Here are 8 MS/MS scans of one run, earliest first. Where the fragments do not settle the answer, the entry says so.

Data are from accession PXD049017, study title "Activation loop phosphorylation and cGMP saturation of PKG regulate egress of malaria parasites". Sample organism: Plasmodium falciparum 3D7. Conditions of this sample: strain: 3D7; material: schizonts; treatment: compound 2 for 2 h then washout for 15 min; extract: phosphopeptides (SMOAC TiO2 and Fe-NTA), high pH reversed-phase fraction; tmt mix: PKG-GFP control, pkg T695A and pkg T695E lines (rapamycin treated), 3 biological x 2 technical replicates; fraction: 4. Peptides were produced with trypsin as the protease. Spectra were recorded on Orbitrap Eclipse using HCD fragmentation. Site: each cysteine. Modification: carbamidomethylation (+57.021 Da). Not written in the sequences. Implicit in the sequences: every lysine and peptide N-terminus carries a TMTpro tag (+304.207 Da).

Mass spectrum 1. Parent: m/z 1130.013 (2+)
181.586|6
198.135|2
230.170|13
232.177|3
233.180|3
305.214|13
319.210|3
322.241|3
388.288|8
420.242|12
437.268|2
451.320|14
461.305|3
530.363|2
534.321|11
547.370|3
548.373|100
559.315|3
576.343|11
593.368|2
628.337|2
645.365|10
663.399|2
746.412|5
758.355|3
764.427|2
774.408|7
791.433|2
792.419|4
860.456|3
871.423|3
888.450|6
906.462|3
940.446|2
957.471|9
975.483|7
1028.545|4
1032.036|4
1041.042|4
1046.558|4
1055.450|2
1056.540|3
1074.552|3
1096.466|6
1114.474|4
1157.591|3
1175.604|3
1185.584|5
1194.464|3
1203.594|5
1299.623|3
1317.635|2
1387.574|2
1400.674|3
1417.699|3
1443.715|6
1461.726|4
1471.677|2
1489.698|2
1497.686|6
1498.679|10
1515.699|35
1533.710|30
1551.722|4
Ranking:
  DRSENS[Phospho]VENT[Phospho]DPK, leaning
  DRS[Phospho]ENSVENT[Phospho]DPK, doubtful
From protein: Nucleosome assembly protein (PF3D7_0919000, Q8I2W3)
Explained peaks (first sequence):
181.586|6 = ?
198.135|2 = ?
230.170|13 = ?
232.177|3 = ?
233.180|3 = ?
305.214|13 = whole tag
319.210|3 = ?
322.241|3 = ?
388.288|8 = ?
420.242|12 = b1
437.268|2 = ?
451.320|14 = y1
461.305|3 = ?
530.363|2 = y2-H2O
534.321|11 = ?
547.370|3 = ?
548.373|100 = y2
559.315|3 = b2-NH3
576.343|11 = b2
593.368|2 = ?
628.337|2 = ?
645.365|10 = b3-H2O
663.399|2 = y3
746.412|5 = ?
758.355|3 = ?
764.427|2 = a4
774.408|7 = b4-H2O
791.433|2 = ?
792.419|4 = b4
860.456|3 = ?
871.423|3 = ?
888.450|6 = b5-H2O
906.462|3 = b5
940.446|2 = y5-H2O
957.471|9 = ?
975.483|7 = b6-H3PO4
1028.545|4 = ?
1032.036|4 = ?
1041.042|4 = ?
1046.558|4 = ?
1055.450|2 = b6-H2O
1056.540|3 = ?
1074.552|3 = b7-H3PO4
1096.466|6 = ?
1114.474|4 = ?
1157.591|3 = ?
1175.604|3 = ?
1185.584|5 = ?
1194.464|3 = ?
1203.594|5 = b8-H3PO4
1299.623|3 = ?
1317.635|2 = b9-H3PO4
1387.574|2 = ?
1400.674|3 = ?
1417.699|3 = ?
1443.715|6 = ?
1461.726|4 = ?
1471.677|2 = ?
1489.698|2 = ?
1497.686|6 = ?
1498.679|10 = y10-H3PO4
1515.699|35 = ?
1533.710|30 = ?
1551.722|4 = ?

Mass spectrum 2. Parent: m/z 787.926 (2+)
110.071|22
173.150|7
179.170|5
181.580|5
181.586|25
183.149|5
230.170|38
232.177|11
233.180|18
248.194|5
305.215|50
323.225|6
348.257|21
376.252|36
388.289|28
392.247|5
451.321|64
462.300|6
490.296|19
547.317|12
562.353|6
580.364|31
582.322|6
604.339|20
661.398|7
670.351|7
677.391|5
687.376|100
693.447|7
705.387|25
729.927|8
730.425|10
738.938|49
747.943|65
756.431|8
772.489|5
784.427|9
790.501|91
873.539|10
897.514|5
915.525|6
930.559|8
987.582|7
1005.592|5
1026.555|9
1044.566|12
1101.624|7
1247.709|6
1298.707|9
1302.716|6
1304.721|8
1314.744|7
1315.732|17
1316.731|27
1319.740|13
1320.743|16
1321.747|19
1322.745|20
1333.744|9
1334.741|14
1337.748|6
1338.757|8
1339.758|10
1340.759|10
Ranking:
  ANGGT[Phospho]PIEK, confident
Calculated monoisotopic mass: 1573.8362 Da
Intensity explained: 51%
From protein: 60S ribosomal protein L13 (PF3D7_0814000, Q8IAX6)
Order not shown by the fragments: none
Explained peaks:
110.071|22 = ?
173.150|7 = ?
179.170|5 = ?
181.580|5 = ?
181.586|25 = ?
183.149|5 = ?
230.170|38 = ?
232.177|11 = ?
233.180|18 = ?
248.194|5 = ?
305.215|50 = whole tag
323.225|6 = ?
348.257|21 = a1
376.252|36 = b1
388.289|28 = ?
392.247|5 = ?
451.321|64 = y1
462.300|6 = a2
490.296|19 = b2
547.317|12 = b3
562.353|6 = y2-H2O
580.364|31 = y2
582.322|6 = ?
604.339|20 = b4
661.398|7 = ?
670.351|7 = ?
677.391|5 = ?
687.376|100 = b5-H3PO4
693.447|7 = y3
705.387|25 = ?
729.927|8 = ?
730.425|10 = ?
738.938|49 = parent-H3PO4++
747.943|65 = ?
756.431|8 = ?
772.489|5 = y4-H2O
784.427|9 = b6-H3PO4
790.501|91 = y4
873.539|10 = y5-H3PO4
897.514|5 = b7-H3PO4
915.525|6 = ?
930.559|8 = y6-H3PO4
987.582|7 = y7-H3PO4
1005.592|5 = ?
1026.555|9 = b8-H3PO4
1044.566|12 = ?
1101.624|7 = y8-H3PO4
1247.709|6 = ?
1298.707|9 = ?
1302.716|6 = ?
1304.721|8 = ?
1314.744|7 = ?
1315.732|17 = ?
1316.731|27 = ?
1319.740|13 = ?
1320.743|16 = ?
1321.747|19 = ?
1322.745|20 = ?
1333.744|9 = ?
1334.741|14 = ?
1337.748|6 = ?
1338.757|8 = ?
1339.758|10 = ?
1340.759|10 = ?

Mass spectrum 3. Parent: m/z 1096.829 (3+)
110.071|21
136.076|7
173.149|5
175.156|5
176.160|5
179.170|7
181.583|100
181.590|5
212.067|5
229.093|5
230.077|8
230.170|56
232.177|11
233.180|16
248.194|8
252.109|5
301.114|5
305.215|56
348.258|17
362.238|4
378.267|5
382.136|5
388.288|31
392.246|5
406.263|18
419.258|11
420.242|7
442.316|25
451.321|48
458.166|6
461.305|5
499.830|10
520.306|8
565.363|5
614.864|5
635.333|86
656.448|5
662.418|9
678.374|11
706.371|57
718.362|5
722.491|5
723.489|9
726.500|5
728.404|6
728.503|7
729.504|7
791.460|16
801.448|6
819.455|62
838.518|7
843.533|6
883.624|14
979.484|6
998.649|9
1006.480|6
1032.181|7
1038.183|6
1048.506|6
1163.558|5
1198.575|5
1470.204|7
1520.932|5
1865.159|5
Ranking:
  TNDAICS[Phospho]NES[Phospho]YNNNNDDKK, leaning
  TNDAICS[Phospho]NESY[Phospho]NNNNDDKK, doubtful
  TNDAICSNES[Phospho]Y[Phospho]NNNNDDKK, doubtful
From protein: Tripartite motif protein, putative (PF3D7_1307900, Q8IEN6)
Explained peaks (first sequence):
110.071|21 = ?
136.076|7 = immonium Y
173.149|5 = ?
175.156|5 = ?
176.160|5 = ?
179.170|7 = ?
181.583|100 = ?
181.590|5 = ?
212.067|5 = ?
229.093|5 = int(NN)
230.077|8 = int(ND)
230.170|56 = ?
232.177|11 = ?
233.180|16 = ?
248.194|8 = ?
252.109|5 = ?
301.114|5 = int(NDA)
305.215|56 = whole tag
348.258|17 = ?
362.238|4 = ?
378.267|5 = a1
382.136|5 = ?
388.288|31 = ?
392.246|5 = ?
406.263|18 = b1
419.258|11 = ?
420.242|7 = ?
442.316|25 = y2++
451.321|48 = y1
458.166|6 = int(NNND)
461.305|5 = ?
499.830|10 = y3++
520.306|8 = b2
565.363|5 = ?
614.864|5 = ?
635.333|86 = b3
656.448|5 = ?
662.418|9 = ?
678.374|11 = a4
706.371|57 = b4
718.362|5 = ?
722.491|5 = ?
723.489|9 = ?
726.500|5 = ?
728.404|6 = y7++
728.503|7 = ?
729.504|7 = ?
791.460|16 = a5
801.448|6 = b5-H2O
819.455|62 = b5
838.518|7 = ?
843.533|6 = ?
883.624|14 = y2
979.484|6 = b6
998.649|9 = y3
1006.480|6 = ?
1032.181|7 = ?
1038.183|6 = ?
1048.506|6 = b7-H3PO4
1163.558|5 = ?
1198.575|5 = ?
1470.204|7 = ?
1520.932|5 = ?
1865.159|5 = ?

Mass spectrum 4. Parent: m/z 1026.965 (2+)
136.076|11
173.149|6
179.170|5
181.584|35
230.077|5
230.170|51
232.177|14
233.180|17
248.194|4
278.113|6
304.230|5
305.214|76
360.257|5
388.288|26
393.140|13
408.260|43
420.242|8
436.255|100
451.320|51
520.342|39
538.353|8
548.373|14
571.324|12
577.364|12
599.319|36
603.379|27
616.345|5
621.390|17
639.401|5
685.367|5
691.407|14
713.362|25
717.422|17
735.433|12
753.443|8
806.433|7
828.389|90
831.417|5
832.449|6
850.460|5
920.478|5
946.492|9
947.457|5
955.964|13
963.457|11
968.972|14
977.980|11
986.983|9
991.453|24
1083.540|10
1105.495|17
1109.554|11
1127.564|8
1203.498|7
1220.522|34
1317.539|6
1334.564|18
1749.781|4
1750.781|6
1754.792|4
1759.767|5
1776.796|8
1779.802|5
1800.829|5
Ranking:
  MYNDYNDNTS[Phospho]K, fairly confident
  MYNDYNDNT[Phospho]SK, doubtful
Calculated monoisotopic mass: 2051.9157 Da
Intensity explained: 62%
From protein: Uncharacterized protein (PF3D7_1445700, Q8IL16)
Order not shown by the fragments: T9-S10
Explained peaks (first sequence):
136.076|11 = immonium Y
173.149|6 = ?
179.170|5 = ?
181.584|35 = ?
230.077|5 = int(ND)
230.170|51 = ?
232.177|14 = ?
233.180|17 = ?
248.194|4 = ?
278.113|6 = int(YN)
304.230|5 = ?
305.214|76 = whole tag
360.257|5 = ?
388.288|26 = ?
393.140|13 = int(YND)
408.260|43 = a1
420.242|8 = ?
436.255|100 = b1
451.320|51 = y1
520.342|39 = y2-H3PO4
538.353|8 = ?
548.373|14 = ?
571.324|12 = a2
577.364|12 = ?
599.319|36 = b2
603.379|27 = ?
616.345|5 = ?
621.390|17 = y3-H3PO4
639.401|5 = ?
685.367|5 = a3
691.407|14 = ?
713.362|25 = b3
717.422|17 = ?
735.433|12 = y4-H3PO4
753.443|8 = ?
806.433|7 = ?
828.389|90 = b4
831.417|5 = ?
832.449|6 = ?
850.460|5 = y5-H3PO4
920.478|5 = ?
946.492|9 = ?
947.457|5 = ?
955.964|13 = ?
963.457|11 = a5
968.972|14 = ?
977.980|11 = parent-H3PO4++
986.983|9 = ?
991.453|24 = b5
1083.540|10 = ?
1105.495|17 = b6
1109.554|11 = ?
1127.564|8 = y7-H3PO4
1203.498|7 = b7-NH3
1220.522|34 = b7
1317.539|6 = b8-NH3
1334.564|18 = b8
1749.781|4 = ?
1750.781|6 = ?
1754.792|4 = ?
1759.767|5 = ?
1776.796|8 = ?
1779.802|5 = ?
1800.829|5 = ?

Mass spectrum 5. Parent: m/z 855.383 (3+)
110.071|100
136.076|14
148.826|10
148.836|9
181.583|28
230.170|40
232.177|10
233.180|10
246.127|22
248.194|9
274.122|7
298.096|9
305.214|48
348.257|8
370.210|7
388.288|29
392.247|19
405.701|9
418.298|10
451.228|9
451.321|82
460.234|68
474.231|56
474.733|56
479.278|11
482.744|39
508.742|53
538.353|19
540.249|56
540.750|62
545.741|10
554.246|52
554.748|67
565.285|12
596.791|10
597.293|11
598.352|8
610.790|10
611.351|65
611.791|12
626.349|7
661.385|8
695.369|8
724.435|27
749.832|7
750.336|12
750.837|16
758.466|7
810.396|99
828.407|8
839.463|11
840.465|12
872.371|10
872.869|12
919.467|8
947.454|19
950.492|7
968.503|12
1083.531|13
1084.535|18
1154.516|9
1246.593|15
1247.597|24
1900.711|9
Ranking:
  SSFS[Phospho]DHCIYDEDICK, confident
Calculated monoisotopic mass: 2563.1257 Da
Intensity explained: 59%
From protein: Uncharacterized protein (PF3D7_0806100, A0A143ZXM1)
Order not shown by the fragments: S4-I8
Explained peaks:
110.071|100 = immonium H
136.076|14 = immonium Y
148.826|10 = ?
148.836|9 = ?
181.583|28 = ?
230.170|40 = ?
232.177|10 = ?
233.180|10 = ?
246.127|22 = int(CI-CO)
248.194|9 = ?
274.122|7 = int(CI)
298.096|9 = int(HC)
305.214|48 = whole tag
348.257|8 = ?
370.210|7 = ?
388.288|29 = ?
392.247|19 = b1
405.701|9 = ?
418.298|10 = ?
451.228|9 = ?
451.321|82 = y1
460.234|68 = ?
474.231|56 = b6-H3PO4++
474.733|56 = b6-H3PO4++ isotope
479.278|11 = b2
482.744|39 = ?
508.742|53 = ?
538.353|19 = ?
540.249|56 = ?
540.750|62 = ?
545.741|10 = ?
554.246|52 = b7-H3PO4++
554.748|67 = b7-H3PO4++ isotope
565.285|12 = ?
596.791|10 = ?
597.293|11 = ?
598.352|8 = a3
610.790|10 = b8-H3PO4++
611.351|65 = y2
611.791|12 = ?
626.349|7 = b3
661.385|8 = ?
695.369|8 = b4-H3PO4
724.435|27 = y3
749.832|7 = b10-H3PO4++
750.336|12 = b10-H3PO4++ isotope
750.837|16 = b10-H3PO4++ 2nd isotope
758.466|7 = ?
810.396|99 = b5-H3PO4
828.407|8 = ?
839.463|11 = y4
840.465|12 = y4 isotope
872.371|10 = ?
872.869|12 = ?
919.467|8 = ?
947.454|19 = b6-H3PO4
950.492|7 = y5-H2O
968.503|12 = y5
1083.531|13 = y6
1084.535|18 = y6 isotope
1154.516|9 = ?
1246.593|15 = y7
1247.597|24 = ?
1900.711|9 = ?

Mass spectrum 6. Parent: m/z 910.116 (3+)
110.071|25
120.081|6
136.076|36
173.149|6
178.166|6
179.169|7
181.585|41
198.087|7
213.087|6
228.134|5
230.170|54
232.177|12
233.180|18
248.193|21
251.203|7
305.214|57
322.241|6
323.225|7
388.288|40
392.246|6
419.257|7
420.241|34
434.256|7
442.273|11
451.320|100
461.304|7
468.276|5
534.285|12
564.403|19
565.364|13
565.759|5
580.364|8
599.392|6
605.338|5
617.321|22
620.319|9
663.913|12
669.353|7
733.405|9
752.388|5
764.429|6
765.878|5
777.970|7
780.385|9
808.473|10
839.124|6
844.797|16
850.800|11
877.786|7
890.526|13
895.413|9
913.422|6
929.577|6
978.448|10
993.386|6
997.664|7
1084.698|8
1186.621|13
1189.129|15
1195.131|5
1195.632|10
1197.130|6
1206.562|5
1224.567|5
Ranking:
  DNT[Phospho]YDT[Phospho]LDELSNKK, confident
Calculated monoisotopic mass: 2727.3227 Da
Intensity explained: 38%
From protein: RAVE complex protein Rav1 C-terminal domain-containing protein (PF3D7_0804500, A0A143ZZV5)
Order not shown by the fragments: T3-D5, L7-D8, N12-K13
Explained peaks:
110.071|25 = ?
120.081|6 = ?
136.076|36 = immonium Y
173.149|6 = ?
178.166|6 = ?
179.169|7 = ?
181.585|41 = ?
198.087|7 = ?
213.087|6 = ?
228.134|5 = ?
230.170|54 = ?
232.177|12 = ?
233.180|18 = ?
248.193|21 = ?
251.203|7 = ?
305.214|57 = whole tag
322.241|6 = ?
323.225|7 = ?
388.288|40 = ?
392.246|6 = a1
419.257|7 = ?
420.241|34 = b1
434.256|7 = ?
442.273|11 = ?
451.320|100 = y1
461.304|7 = ?
468.276|5 = ?
534.285|12 = b2
564.403|19 = ?
565.364|13 = ?
565.759|5 = ?
580.364|8 = ?
599.392|6 = y5++
605.338|5 = ?
617.321|22 = b3-H3PO4
620.319|9 = ?
663.913|12 = y6++
669.353|7 = ?
733.405|9 = ?
752.388|5 = ?
764.429|6 = ?
765.878|5 = ?
777.970|7 = y8++
780.385|9 = b4-H3PO4
808.473|10 = ?
839.124|6 = ?
844.797|16 = ?
850.800|11 = ?
877.786|7 = ?
890.526|13 = ?
895.413|9 = b5-H3PO4
913.422|6 = ?
929.577|6 = ?
978.448|10 = ?
993.386|6 = b5
997.664|7 = y3
1084.698|8 = y4
1186.621|13 = ?
1189.129|15 = ?
1195.131|5 = ?
1195.632|10 = ?
1197.130|6 = ?
1206.562|5 = ?
1224.567|5 = ?

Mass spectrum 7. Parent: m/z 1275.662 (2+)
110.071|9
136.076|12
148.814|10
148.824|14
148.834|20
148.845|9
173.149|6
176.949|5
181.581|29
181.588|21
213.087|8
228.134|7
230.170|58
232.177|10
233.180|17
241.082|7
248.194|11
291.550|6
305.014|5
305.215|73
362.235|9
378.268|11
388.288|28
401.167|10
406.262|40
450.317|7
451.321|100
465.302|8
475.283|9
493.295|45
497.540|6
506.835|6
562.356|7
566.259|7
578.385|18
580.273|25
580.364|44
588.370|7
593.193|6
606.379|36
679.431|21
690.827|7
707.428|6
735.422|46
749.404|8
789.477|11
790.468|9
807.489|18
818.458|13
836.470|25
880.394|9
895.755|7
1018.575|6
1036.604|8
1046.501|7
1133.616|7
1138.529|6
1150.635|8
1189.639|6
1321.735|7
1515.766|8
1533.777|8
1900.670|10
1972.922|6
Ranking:
  TSIETIS[Phospho]NGIDDIQVEK, leaning
  TSIET[Phospho]ISNGIDDIQVEK, doubtful
From protein: 1-phosphatidylinositol 4-kinase (PF3D7_0509800, Q8I406)
Explained peaks (first sequence):
110.071|9 = ?
136.076|12 = ?
148.814|10 = ?
148.824|14 = ?
148.834|20 = ?
148.845|9 = ?
173.149|6 = ?
176.949|5 = ?
181.581|29 = ?
181.588|21 = ?
213.087|8 = ?
228.134|7 = int(QV)
230.170|58 = ?
232.177|10 = ?
233.180|17 = ?
241.082|7 = ?
248.194|11 = ?
291.550|6 = ?
305.014|5 = ?
305.215|73 = whole tag
362.235|9 = ?
378.268|11 = a1
388.288|28 = ?
401.167|10 = int(GIDD)
406.262|40 = b1
450.317|7 = ?
451.321|100 = y1
465.302|8 = a2
475.283|9 = b2-H2O
493.295|45 = b2
497.540|6 = ?
506.835|6 = ?
562.356|7 = y2-H2O
566.259|7 = ?
578.385|18 = a3
580.273|25 = ?
580.364|44 = y2
588.370|7 = b3-H2O
593.193|6 = ?
606.379|36 = b3
679.431|21 = y3
690.827|7 = ?
707.428|6 = a4
735.422|46 = b4
749.404|8 = ?
789.477|11 = y4-H2O
790.468|9 = y4-NH3
807.489|18 = y4
818.458|13 = b5-H2O
836.470|25 = b5
880.394|9 = ?
895.755|7 = ?
1018.575|6 = b7-H3PO4
1036.604|8 = ?
1046.501|7 = ?
1133.616|7 = ?
1138.529|6 = ?
1150.635|8 = y7
1189.639|6 = b9-H3PO4
1321.735|7 = ?
1515.766|8 = ?
1533.777|8 = ?
1900.670|10 = ?
1972.922|6 = ?

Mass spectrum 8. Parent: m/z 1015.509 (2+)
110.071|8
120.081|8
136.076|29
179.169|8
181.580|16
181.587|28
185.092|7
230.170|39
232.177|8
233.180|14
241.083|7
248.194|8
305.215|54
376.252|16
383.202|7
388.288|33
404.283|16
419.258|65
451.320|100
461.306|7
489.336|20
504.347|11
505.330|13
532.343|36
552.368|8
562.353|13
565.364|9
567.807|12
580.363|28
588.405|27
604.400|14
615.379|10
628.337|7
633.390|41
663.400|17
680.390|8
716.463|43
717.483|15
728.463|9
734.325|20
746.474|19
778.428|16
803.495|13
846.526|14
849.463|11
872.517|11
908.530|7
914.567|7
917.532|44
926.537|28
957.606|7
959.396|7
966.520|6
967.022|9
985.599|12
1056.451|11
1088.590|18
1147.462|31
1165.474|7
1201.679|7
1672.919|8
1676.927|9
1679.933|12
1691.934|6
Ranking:
  NITIGS[Phospho]LADT[Phospho]EK, confident
Calculated monoisotopic mass: 2029.0031 Da
Intensity explained: 42%
From protein: Uncharacterized protein (PF3D7_1227700, Q8I5E1)
Order not shown by the fragments: S6-T10
Explained peaks:
110.071|8 = ?
120.081|8 = ?
136.076|29 = ?
179.169|8 = ?
181.580|16 = ?
181.587|28 = ?
185.092|7 = ?
230.170|39 = ?
232.177|8 = ?
233.180|14 = ?
241.083|7 = ?
248.194|8 = ?
305.215|54 = whole tag
376.252|16 = ?
383.202|7 = ?
388.288|33 = ?
404.283|16 = ?
419.258|65 = b1
451.320|100 = y1
461.306|7 = ?
489.336|20 = ?
504.347|11 = a2
505.330|13 = ?
532.343|36 = b2
552.368|8 = ?
562.353|13 = y2-H2O
565.364|9 = ?
567.807|12 = ?
580.363|28 = y2
588.405|27 = ?
604.400|14 = ?
615.379|10 = b3-H2O
628.337|7 = ?
633.390|41 = b3
663.400|17 = y3-H3PO4
680.390|8 = ?
716.463|43 = ?
717.483|15 = ?
728.463|9 = b4-H2O
734.325|20 = ?
746.474|19 = b4
778.428|16 = y4-H3PO4
803.495|13 = b5
846.526|14 = ?
849.463|11 = y5-H3PO4
872.517|11 = b6-H3PO4
908.530|7 = ?
914.567|7 = ?
917.532|44 = ?
926.537|28 = ?
957.606|7 = ?
959.396|7 = ?
966.520|6 = parent-H3PO4++
967.022|9 = parent-H3PO4++ isotope
985.599|12 = b7-H3PO4
1056.451|11 = ?
1088.590|18 = ?
1147.462|31 = ?
1165.474|7 = ?
1201.679|7 = ?
1672.919|8 = ?
1676.927|9 = ?
1679.933|12 = ?
1691.934|6 = ?